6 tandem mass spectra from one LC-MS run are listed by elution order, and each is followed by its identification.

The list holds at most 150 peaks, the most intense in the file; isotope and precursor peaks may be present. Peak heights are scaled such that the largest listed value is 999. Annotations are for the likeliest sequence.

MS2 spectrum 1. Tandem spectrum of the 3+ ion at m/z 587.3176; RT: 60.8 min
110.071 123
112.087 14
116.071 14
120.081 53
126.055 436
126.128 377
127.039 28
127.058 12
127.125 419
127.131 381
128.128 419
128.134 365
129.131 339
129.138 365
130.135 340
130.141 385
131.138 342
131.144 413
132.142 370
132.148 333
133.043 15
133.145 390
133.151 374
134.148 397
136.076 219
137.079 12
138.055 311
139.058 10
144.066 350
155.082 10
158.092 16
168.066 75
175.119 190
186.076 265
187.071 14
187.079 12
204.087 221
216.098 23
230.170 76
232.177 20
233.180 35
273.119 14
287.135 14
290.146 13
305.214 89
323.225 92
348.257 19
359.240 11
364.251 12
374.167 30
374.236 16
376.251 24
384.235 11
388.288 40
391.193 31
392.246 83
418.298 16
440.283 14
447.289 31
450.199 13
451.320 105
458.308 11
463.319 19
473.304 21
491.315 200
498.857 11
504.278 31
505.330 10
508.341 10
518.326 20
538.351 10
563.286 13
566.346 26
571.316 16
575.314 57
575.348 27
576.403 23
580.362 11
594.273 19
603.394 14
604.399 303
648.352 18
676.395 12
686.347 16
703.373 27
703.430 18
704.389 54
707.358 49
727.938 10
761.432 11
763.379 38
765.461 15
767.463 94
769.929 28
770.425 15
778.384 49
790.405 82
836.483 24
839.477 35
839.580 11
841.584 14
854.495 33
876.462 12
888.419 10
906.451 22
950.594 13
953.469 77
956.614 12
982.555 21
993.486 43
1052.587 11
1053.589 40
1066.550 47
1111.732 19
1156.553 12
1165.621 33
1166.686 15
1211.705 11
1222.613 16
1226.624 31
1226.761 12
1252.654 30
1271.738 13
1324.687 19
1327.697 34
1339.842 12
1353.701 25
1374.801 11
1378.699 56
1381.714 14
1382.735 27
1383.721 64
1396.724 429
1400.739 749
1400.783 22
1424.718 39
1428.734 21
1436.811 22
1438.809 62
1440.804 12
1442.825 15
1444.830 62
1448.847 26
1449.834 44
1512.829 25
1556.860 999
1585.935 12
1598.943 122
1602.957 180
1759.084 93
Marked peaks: 1556.860: Y0; 127.125: reporter; 128.128: reporter; 131.144: reporter; 134.148: reporter; 133.145: reporter; 130.141: reporter; 127.131: reporter; 126.128: reporter; 133.151: reporter; 132.142: reporter; 128.134: reporter; 129.138: reporter; 144.066: HexNAc fragment oxonium; 131.138: reporter; 130.135: reporter; 129.131: reporter; 132.148: reporter; 138.055: HexNAc fragment oxonium; 604.399: b3; 186.076: HexNAc-H2O oxonium; 204.087: HexNAc oxonium; 136.076: Y immonium; 491.315: b2; 175.119: y1; 767.463: b4; 305.214: tag ion; 392.246: b1; 790.405: y7; 953.469: y8; 168.066: HexNAc-2H2O oxonium; 575.314: y5; 1066.550: y9; 1053.589: b7; 1165.621: y10; 854.495: b5; 504.278: y4; 391.193: y3; 374.167: y3-NH3; 703.373: y6; 836.483: b5-H2O; 576.403: a3; 216.098: internal SQ; 473.304: b2-H2O; 982.555: b6; 463.319: a2; 686.347: y6-NH3; 158.092: y1-NH3; 287.135: internal SQA; 273.119: y2-NH3; 112.087: R-NH3 immonium; 450.199: internal YSQA; 137.079: Y immonium 13C; 187.079: HexNAc-H2O oxonium 13C; 139.058: HexNAc fragment oxonium 13C
Top candidate: (tmtpro)-SVIYSQAITDR plus O-linked sugar of composition HexNAc1 (+203.079 Da), site not determined
Probability: 90%

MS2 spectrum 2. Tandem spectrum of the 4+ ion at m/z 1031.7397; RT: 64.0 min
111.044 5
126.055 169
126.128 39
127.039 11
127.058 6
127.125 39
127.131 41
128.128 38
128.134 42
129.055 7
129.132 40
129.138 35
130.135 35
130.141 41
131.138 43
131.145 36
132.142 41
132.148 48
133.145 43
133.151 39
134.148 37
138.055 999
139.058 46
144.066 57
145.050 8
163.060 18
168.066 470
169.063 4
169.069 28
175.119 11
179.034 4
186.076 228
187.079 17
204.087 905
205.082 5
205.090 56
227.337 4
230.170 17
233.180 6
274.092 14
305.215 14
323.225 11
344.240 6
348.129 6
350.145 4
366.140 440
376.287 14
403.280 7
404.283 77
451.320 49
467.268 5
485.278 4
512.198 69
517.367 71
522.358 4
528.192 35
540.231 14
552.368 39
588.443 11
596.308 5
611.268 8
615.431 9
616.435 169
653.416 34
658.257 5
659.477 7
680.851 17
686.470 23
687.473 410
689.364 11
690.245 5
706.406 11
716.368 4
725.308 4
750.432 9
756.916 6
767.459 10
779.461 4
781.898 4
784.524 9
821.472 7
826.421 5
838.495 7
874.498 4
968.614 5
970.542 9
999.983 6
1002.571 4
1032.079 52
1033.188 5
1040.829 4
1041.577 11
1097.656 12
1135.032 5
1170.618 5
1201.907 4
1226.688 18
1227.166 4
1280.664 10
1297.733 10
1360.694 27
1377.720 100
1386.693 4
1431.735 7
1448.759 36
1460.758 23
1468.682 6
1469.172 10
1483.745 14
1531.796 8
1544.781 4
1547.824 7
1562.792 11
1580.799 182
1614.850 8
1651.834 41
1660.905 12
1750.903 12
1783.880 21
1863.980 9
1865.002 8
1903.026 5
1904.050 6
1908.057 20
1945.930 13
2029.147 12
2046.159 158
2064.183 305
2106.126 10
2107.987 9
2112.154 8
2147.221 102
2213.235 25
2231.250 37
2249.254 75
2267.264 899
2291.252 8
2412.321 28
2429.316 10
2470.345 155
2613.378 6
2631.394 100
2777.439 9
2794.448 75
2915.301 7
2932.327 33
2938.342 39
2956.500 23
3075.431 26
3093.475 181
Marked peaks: 138.055: HexNAc fragment oxonium; 204.087: HexNAc oxonium; 2267.264: Y1; 168.066: HexNAc-2H2O oxonium; 366.140: HexHexNAc oxonium; 687.473: b4; 2064.183: Y0; 186.076: HexNAc-H2O oxonium; 616.435: b3; 2470.345: Y2; 1377.720: y10; 404.283: b1; 2794.448: Y4; 517.367: b2; 512.198: HexHexNAcFuc oxonium; 144.066: HexNAc fragment oxonium; 205.090: HexNAc oxonium 13C; 451.320: y1; 132.148: reporter; 139.058: HexNAc fragment oxonium 13C; 133.145: reporter; 131.138: reporter; 128.134: reporter; 127.131: reporter; 132.142: reporter; 130.141: reporter; 129.132: reporter; 126.128: reporter; 552.368: y2; 127.125: reporter; 133.151: reporter; 128.128: reporter; 134.148: reporter; 131.145: reporter; 1448.759: y11; 129.138: reporter; 130.135: reporter; 528.192: Hex2HexNAc oxonium; 653.416: y3; 169.069: HexNAc-2H2O oxonium 13C; 1360.694: y10-NH3; 2956.500: Y5; 1226.688: b9; 680.851: y10-NH3 2+; 187.079: HexNAc-H2O oxonium 13C; 274.092: NeuAc-H2O oxonium; 305.215: tag ion; 540.231: internal PPSEE; 376.287: a1; 1660.905: y13; 1097.656: b8; 588.443: a3; 689.364: y10 2+; 767.459: y4; 611.268: internal PPSEEA; 659.477: a4
Top candidate: (tmtpro)-VLVAPPSEEANTTK(tmtpro) carrying about 2060 Da of N-glycan of unsettled composition
Probability: 90%

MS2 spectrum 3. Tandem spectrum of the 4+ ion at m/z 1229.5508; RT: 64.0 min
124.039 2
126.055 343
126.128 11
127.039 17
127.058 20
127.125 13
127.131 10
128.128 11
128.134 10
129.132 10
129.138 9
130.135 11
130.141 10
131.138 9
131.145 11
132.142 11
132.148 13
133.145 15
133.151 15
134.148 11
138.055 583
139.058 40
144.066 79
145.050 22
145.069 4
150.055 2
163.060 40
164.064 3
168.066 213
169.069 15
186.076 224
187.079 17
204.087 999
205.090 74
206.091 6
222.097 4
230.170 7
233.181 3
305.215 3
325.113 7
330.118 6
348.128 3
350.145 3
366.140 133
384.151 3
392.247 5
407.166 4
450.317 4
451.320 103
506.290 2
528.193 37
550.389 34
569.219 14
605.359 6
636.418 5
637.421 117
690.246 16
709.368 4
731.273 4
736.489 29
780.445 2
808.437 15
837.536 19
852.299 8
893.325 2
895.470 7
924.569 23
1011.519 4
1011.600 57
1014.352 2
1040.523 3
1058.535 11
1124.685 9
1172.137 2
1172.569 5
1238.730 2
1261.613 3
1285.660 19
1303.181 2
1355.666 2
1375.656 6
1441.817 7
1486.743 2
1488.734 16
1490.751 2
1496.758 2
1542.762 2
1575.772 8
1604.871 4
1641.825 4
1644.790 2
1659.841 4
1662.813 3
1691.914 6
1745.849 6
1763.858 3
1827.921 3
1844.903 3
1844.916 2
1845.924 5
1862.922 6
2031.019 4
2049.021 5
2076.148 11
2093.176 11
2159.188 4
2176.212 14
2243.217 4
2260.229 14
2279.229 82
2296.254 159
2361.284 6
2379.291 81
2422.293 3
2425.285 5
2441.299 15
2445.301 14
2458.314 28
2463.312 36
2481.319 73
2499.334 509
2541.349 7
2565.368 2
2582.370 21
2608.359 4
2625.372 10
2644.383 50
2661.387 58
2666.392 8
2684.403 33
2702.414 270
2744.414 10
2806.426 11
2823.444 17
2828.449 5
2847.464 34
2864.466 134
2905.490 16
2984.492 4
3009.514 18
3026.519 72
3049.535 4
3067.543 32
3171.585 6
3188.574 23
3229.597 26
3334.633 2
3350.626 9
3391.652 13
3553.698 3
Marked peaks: 204.087: HexNAc oxonium; 138.055: HexNAc fragment oxonium; 2499.334: Y2; 186.076: HexNAc-H2O oxonium; 168.066: HexNAc-2H2O oxonium; 2296.254: Y1; 366.140: HexHexNAc oxonium; 637.421: y3; 451.320: y1; 144.066: HexNAc fragment oxonium; 205.090: HexNAc oxonium 13C; 2661.387: Y3; 1011.600: y7; 139.058: HexNAc fragment oxonium 13C; 528.193: Hex2HexNAc oxonium; 550.389: y2; 736.489: y4; 924.569: y6; 837.536: y5; 187.079: HexNAc-H2O oxonium 13C; 2823.444: Y4; 169.069: HexNAc-2H2O oxonium 13C; 133.145: reporter; 133.151: reporter; 132.148: reporter; 127.125: reporter; 132.142: reporter; 131.145: reporter; 126.128: reporter; 128.128: reporter; 2093.176: Y0; 134.148: reporter; 130.135: reporter; 127.131: reporter; 130.141: reporter; 128.134: reporter; 129.132: reporter; 129.138: reporter; 131.138: reporter; 206.091: HexNAc oxonium 13C2; 145.069: HexNAc fragment oxonium 13C; 305.215: tag ion
Top candidate: (tmtpro)-SNVSYNISSTVSVK(tmtpro), glycosylated (about 2821 Da of glycan, composition uncertain), taking the precursor as the M+1 isotope peak
Probability: 90%

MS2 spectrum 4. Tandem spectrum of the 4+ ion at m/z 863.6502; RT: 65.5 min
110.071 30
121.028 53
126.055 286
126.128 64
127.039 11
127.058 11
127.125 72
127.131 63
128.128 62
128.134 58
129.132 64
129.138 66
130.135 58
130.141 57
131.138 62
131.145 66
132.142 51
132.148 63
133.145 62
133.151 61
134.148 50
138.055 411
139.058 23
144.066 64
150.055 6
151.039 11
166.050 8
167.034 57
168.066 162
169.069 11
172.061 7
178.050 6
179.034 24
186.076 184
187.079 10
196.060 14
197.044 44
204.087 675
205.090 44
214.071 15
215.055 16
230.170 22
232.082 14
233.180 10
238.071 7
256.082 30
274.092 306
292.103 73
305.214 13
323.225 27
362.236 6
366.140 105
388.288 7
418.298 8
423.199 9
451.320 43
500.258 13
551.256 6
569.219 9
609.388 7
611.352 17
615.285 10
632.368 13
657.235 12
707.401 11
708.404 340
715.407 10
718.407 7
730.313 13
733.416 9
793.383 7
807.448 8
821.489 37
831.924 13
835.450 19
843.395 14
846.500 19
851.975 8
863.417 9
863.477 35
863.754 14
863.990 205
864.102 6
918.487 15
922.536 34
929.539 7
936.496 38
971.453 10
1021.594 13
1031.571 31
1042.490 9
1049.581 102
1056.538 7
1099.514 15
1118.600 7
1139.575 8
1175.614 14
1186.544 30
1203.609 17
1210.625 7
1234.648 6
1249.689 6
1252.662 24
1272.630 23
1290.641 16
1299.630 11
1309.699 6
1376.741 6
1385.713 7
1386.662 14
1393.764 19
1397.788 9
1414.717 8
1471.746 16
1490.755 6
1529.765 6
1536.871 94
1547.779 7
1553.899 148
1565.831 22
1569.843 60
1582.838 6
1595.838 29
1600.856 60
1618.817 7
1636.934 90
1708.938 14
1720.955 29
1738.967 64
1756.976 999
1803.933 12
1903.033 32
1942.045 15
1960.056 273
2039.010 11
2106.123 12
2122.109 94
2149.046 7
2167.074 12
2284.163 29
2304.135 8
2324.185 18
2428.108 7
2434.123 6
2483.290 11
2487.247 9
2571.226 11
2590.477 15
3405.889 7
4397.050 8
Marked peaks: 1756.976: Y1; 204.087: HexNAc oxonium; 138.055: HexNAc fragment oxonium; 708.404: y3; 274.092: NeuAc-H2O oxonium; 1960.056: Y2; 186.076: HexNAc-H2O oxonium; 168.066: HexNAc-2H2O oxonium; 1553.899: Y0; 366.140: HexHexNAc oxonium; 2122.109: Y3; 292.103: NeuAc oxonium; 127.125: reporter; 129.138: reporter; 131.145: reporter; 126.128: reporter; 144.066: HexNAc fragment oxonium; 129.132: reporter; 127.131: reporter; 132.148: reporter; 131.138: reporter; 128.128: reporter; 133.145: reporter; 133.151: reporter; 128.134: reporter; 130.135: reporter; 130.141: reporter; 132.142: reporter; 134.148: reporter; 205.090: HexNAc oxonium 13C; 451.320: y1; 821.489: y4; 922.536: y5; 1903.033: Y1+Fuc; 2284.163: Y4; 139.058: HexNAc fragment oxonium 13C; 846.500: b6; 611.352: y2; 632.368: b4; 305.214: tag ion; 2106.123: Y2+Fuc; 657.235: HexHexNAcNeuAc oxonium; 169.069: HexNAc-2H2O oxonium 13C; 187.079: HexNAc-H2O oxonium 13C
Top candidate: (tmtpro)-GGN(HexNAc4Hex4Fuc1NeuAc1)VTLPC(cam)K(tmtpro)
Probability: 90%
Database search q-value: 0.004 | Taxon: Rattus norvegicus | Residues whose order the peaks leave open: G1-V4

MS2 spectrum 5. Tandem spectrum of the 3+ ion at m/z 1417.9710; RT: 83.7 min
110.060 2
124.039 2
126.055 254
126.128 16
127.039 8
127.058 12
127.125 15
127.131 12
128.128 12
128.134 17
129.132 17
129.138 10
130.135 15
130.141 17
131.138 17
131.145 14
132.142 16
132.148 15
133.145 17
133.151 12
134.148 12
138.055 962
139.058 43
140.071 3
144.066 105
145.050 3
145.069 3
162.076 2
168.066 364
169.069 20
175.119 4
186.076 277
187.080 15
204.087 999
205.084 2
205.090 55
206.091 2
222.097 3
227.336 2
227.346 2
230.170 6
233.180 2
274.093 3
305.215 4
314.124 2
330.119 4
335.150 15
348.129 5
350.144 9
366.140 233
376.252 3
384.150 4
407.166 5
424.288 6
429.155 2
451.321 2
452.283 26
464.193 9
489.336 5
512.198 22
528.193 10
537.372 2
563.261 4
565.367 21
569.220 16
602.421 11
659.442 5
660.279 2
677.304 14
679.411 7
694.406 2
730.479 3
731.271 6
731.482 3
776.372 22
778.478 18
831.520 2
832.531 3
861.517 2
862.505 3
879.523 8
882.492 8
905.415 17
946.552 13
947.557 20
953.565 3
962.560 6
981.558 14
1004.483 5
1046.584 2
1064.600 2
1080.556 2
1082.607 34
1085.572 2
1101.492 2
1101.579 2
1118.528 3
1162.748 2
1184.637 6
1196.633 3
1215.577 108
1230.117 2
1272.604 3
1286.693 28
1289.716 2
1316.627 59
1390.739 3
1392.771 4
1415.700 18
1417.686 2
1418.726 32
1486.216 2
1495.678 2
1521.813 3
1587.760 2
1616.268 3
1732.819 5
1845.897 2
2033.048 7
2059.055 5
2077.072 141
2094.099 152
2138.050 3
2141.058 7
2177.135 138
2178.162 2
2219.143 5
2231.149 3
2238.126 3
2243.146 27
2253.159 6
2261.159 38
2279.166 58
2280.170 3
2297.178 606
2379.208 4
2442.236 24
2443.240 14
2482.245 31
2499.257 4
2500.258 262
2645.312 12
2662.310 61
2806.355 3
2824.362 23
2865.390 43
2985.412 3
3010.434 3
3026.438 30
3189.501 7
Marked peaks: 204.087: HexNAc oxonium; 138.055: HexNAc fragment oxonium; 2297.178: Y1; 168.066: HexNAc-2H2O oxonium; 186.076: HexNAc-H2O oxonium; 2500.258: Y2; 366.140: HexHexNAc oxonium; 2094.099: Y0; 1215.577: y10; 144.066: HexNAc fragment oxonium; 2662.310: Y3; 1316.627: y11; 205.090: HexNAc oxonium 13C; 139.058: HexNAc fragment oxonium 13C; 452.283: b1; 2824.362: Y4; 776.372: y6; 565.367: b2; 169.069: HexNAc-2H2O oxonium 13C; 778.478: b4; 1415.700: y12; 131.138: reporter; 130.141: reporter; 128.134: reporter; 133.145: reporter; 129.132: reporter; 905.415: y7; 132.142: reporter; 126.128: reporter; 335.150: y2; 132.148: reporter; 130.135: reporter; 127.125: reporter; 187.080: HexNAc-H2O oxonium 13C; 677.304: y5; 131.145: reporter; 127.131: reporter; 134.148: reporter; 128.128: reporter; 133.151: reporter; 528.193: Hex2HexNAc oxonium; 129.138: reporter; 305.215: tag ion; 145.069: HexNAc fragment oxonium 13C; 206.091: HexNAc oxonium 13C2
Top candidate: (tmtpro)-FLNVTPNVEVNVEC(cam)R plus an N-glycan near 2158 Da; its composition is open
Probability: 90%

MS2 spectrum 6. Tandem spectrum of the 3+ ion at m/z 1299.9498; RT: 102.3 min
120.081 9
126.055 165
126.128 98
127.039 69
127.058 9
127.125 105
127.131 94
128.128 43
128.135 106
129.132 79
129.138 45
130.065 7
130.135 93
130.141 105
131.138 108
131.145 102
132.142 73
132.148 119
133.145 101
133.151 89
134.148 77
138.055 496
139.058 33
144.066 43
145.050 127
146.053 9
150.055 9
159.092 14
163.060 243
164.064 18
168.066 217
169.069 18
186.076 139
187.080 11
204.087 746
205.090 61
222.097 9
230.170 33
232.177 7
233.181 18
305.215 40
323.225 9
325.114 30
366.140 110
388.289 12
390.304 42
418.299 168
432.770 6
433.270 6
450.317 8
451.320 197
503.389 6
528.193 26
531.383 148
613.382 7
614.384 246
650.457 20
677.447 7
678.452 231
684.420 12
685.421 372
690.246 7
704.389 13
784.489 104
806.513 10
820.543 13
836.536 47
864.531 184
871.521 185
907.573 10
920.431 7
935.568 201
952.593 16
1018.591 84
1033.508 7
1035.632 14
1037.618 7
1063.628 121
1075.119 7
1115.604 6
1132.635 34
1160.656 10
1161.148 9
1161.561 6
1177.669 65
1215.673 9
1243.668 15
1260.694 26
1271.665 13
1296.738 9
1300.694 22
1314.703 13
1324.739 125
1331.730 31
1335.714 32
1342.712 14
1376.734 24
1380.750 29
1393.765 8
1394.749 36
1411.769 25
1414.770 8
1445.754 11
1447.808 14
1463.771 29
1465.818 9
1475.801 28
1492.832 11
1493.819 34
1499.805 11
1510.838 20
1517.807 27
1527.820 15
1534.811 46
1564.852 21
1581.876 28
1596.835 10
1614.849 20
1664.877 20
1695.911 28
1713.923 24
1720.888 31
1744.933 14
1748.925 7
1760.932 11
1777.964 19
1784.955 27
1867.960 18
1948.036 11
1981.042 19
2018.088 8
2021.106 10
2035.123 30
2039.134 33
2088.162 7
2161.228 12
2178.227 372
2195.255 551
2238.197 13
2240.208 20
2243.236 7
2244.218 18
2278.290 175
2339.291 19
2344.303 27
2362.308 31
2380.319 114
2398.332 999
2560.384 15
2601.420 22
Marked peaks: 2398.332: Y1; 204.087: HexNAc oxonium; 2195.255: Y0; 138.055: HexNAc fragment oxonium; 685.421: y3; 614.384: y2; 678.452: b3; 168.066: HexNAc-2H2O oxonium; 935.568: b5; 451.320: y1; 871.521: y5; 864.531: b4; 418.299: b1; 531.383: b2; 186.076: HexNAc-H2O oxonium; 1324.739: b8; 1063.628: b6; 132.148: reporter; 366.140: HexHexNAc oxonium; 131.138: reporter; 128.135: reporter; 130.141: reporter; 127.125: reporter; 784.489: y4; 131.145: reporter; 133.145: reporter; 126.128: reporter; 127.131: reporter; 130.135: reporter; 133.151: reporter; 1018.591: y6; 129.132: reporter; 134.148: reporter; 132.142: reporter; 1177.669: b7; 205.090: HexNAc oxonium 13C; 836.536: a4; 129.138: reporter; 144.066: HexNAc fragment oxonium; 128.128: reporter; 390.304: a1; 305.215: tag ion; 1394.749: b9-NH3; 1493.819: b10-NH3; 1132.635: y7; 139.058: HexNAc fragment oxonium 13C; 1331.730: y9; 1581.876: b11; 1517.807: y10; 528.193: Hex2HexNAc oxonium; 1260.694: y8; 1411.769: b9; 2601.420: Y2; 1564.852: b11-NH3; 1510.838: b10; 1664.877: y11; 650.457: a3; 1777.964: y12; 169.069: HexNAc-2H2O oxonium 13C; 1243.668: y8-NH3; 1035.632: a6; 159.092: W immonium; 1744.933: b12; 1314.703: y9-NH3; 1760.932: y12-NH3; 1499.805: y10-H2O; 187.080: HexNAc-H2O oxonium 13C; 1492.832: b10-H2O; 907.573: a5; 1296.738: a8
Top candidate: (tmtpro)-ILFWAQN(HexNAc2Hex8)FSVAYK(tmtpro)
Probability: 90%
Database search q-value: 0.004 | Taxon: Rattus norvegicus | Residues whose order the peaks leave open: none

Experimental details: Sample from Rattus norvegicus. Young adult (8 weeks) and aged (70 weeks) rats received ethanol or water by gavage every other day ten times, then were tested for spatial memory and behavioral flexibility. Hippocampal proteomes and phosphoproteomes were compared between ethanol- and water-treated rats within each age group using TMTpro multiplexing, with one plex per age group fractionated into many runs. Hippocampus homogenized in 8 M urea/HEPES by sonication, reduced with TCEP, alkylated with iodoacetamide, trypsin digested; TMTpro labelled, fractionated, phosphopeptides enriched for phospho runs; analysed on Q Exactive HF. Sample details: material: hippocampus; time: young adult (8 weeks old at start); tmt mix: ethanol gavage and water gavage rats; fraction: 2. Enzyme used for proteolysis: trypsin. Spectrometer: Q Exactive HF.